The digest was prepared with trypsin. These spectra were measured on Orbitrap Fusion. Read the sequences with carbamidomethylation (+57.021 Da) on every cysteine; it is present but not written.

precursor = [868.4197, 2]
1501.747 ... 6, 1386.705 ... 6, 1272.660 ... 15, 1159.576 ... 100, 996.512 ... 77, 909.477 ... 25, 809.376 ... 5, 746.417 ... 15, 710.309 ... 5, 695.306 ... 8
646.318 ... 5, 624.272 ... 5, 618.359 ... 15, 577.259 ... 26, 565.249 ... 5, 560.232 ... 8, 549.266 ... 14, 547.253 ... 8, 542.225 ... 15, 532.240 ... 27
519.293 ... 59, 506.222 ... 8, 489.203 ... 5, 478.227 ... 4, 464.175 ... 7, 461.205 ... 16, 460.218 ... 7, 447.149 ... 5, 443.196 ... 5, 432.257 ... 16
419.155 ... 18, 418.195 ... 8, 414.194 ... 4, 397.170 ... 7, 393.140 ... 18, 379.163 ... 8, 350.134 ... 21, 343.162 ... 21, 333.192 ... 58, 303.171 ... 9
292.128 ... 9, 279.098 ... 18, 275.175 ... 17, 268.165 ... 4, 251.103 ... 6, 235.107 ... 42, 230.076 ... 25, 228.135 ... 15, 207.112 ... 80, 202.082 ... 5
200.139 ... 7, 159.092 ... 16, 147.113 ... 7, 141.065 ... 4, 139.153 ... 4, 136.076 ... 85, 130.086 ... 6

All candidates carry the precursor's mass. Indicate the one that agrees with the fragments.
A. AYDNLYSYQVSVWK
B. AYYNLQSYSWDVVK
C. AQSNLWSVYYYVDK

AYDNLYSYQVSVWK, choice A. Counting the matched b and y ions gives 16 for A, 3 for B and 1 for C.

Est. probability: 0.99
Peak assignments: 130.086 y1-NH3; 136.076 imm(Y); 147.113 y1; 159.092 imm(W); 200.139 NL-CO internal; 202.082 DN-CO internal; 207.112 a2; 228.135 NL internal; 230.076 DN internal; 235.107 b2; 251.103 YS internal; 279.098 YD internal; 292.128 YQ internal; 333.192 y2; 343.162 DNL internal; 350.134 b3; 379.163 SYQ internal; 393.140 YDN internal; 432.257 y3; 447.149 b4-NH3; 464.175 b4; 478.227 NLYS internal; 506.222 YDNL internal; 519.293 y4; 542.225 YSYQ internal; 549.266 a5; 560.232 b5-NH3; 577.259 b5; 618.359 y5; 746.417 y6; 909.477 y7; 996.512 y8; 1159.576 y9; 1272.660 y10; 1386.705 y11; 1501.747 y12